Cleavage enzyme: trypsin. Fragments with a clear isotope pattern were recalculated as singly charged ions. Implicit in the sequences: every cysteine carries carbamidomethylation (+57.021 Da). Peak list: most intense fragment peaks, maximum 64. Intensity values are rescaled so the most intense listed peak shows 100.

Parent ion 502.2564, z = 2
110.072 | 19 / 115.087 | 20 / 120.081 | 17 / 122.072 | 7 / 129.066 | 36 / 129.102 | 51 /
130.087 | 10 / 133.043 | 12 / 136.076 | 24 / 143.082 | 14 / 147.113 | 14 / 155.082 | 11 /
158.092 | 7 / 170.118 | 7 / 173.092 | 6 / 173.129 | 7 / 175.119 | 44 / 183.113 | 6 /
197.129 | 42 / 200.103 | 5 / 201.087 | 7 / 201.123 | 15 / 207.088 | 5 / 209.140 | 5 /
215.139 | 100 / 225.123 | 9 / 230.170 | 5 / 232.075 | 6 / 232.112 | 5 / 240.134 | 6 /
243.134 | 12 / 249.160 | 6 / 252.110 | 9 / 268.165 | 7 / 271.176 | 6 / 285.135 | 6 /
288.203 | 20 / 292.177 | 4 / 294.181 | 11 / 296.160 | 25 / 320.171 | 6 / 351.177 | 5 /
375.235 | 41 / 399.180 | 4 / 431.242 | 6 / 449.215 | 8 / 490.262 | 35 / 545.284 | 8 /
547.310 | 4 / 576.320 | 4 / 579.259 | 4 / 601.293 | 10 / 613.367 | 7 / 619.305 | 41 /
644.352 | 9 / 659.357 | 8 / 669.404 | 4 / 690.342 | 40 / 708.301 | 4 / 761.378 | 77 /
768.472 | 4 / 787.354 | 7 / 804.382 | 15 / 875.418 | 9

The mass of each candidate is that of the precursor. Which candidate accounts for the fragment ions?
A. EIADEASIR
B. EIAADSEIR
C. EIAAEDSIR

C - EIAAEDSIR.

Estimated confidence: 99%
Ions assigned: 215.139 a2, 761.378 y7, 175.119 y1, 375.235 y3, 619.305 y5, 690.342 y6, 490.262 y4, 296.160 b3-H2O, 115.087 int. AA-CO, 288.203 y2, 201.123 int. SI, 143.082 int. AA, 243.134 b2, 601.293 y5-H2O, 225.123 b2-H2O, 173.129 int. SI-CO, 158.092 y1-NH3, 201.087 int. AE, 183.113 int. SI-H2O, 271.176 y2-NH3, 173.092 int. AE-CO